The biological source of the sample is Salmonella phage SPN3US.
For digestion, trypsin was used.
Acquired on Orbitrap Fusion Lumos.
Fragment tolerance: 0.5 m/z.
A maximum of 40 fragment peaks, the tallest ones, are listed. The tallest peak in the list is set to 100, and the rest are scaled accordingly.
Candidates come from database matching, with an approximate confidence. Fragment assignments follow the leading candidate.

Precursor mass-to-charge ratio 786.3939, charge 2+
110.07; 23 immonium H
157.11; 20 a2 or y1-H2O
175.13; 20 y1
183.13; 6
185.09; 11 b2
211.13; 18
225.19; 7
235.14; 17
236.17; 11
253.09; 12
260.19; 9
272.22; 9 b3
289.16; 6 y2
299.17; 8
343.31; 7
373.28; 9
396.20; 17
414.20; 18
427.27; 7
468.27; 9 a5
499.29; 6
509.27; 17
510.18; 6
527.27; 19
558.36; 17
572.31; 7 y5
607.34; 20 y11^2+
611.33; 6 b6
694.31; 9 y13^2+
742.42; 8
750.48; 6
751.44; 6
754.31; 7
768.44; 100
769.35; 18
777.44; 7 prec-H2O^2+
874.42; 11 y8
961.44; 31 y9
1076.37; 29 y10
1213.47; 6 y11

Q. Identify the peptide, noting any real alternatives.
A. AISSHDSSTNGLINR
P(correct): 99%

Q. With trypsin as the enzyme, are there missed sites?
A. None were missed.

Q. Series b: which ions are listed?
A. b2, b3 and b6.

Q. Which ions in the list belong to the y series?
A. y1, y2, y5, y8, y9, y10, y11 and y13.